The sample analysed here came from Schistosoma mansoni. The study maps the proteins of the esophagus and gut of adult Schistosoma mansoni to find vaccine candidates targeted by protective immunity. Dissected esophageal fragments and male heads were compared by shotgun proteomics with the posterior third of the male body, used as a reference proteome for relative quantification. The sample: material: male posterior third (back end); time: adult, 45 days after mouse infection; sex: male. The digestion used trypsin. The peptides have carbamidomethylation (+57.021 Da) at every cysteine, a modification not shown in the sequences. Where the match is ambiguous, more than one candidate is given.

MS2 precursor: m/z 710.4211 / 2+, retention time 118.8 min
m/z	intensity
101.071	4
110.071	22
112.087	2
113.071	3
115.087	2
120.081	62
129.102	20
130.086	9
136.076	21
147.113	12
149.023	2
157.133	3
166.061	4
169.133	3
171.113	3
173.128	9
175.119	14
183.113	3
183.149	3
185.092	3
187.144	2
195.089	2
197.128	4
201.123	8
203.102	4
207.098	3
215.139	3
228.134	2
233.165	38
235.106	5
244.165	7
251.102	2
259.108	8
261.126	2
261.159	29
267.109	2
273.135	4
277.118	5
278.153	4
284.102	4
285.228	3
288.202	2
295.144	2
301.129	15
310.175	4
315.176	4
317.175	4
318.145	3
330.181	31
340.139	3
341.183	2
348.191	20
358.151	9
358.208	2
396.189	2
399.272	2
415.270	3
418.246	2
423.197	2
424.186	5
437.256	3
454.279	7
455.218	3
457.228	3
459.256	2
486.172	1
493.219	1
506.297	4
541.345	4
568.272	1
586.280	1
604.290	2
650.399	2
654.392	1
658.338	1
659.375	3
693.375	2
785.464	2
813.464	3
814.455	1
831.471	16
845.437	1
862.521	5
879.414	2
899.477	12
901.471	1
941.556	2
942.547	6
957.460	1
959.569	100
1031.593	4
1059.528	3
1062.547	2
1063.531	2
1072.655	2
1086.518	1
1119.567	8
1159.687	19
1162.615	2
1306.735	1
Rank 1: LFSIPSLRPVYK [99%]
Modifications: none | Chemical formula: C69H110N16O16 | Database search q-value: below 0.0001 | Source protein: LLGL domain-containing protein (A0A5K4FD99) | Protein's organism: Schistosoma mansoni | Residues whose order the peaks leave open: S6-R8, P9-V10
Peak identities:
  959.57 y8
  120.08 imm F
  233.17 a2
  330.18 b3-H2O
  261.16 b2
  136.08 imm Y
  129.10 y1-H2O
  348.19 b3
  1159.69 y10
  147.11 y1
  130.09 y1-NH3
  173.13 int SI-CO
  201.12 int SI
  454.28 int PSLR
  942.55 y8-NH3
  235.11 int FS
  862.52 y7
  506.30 y4
  197.13 int PV
  310.18 y2
  169.13 int PV-CO
  183.11 int SI-H2O
  185.09 int PS
  112.09 imm R-NH3
  941.56 y8-H2O
  650.40 int PSLRPV
  1072.66 y9
  1306.74 y11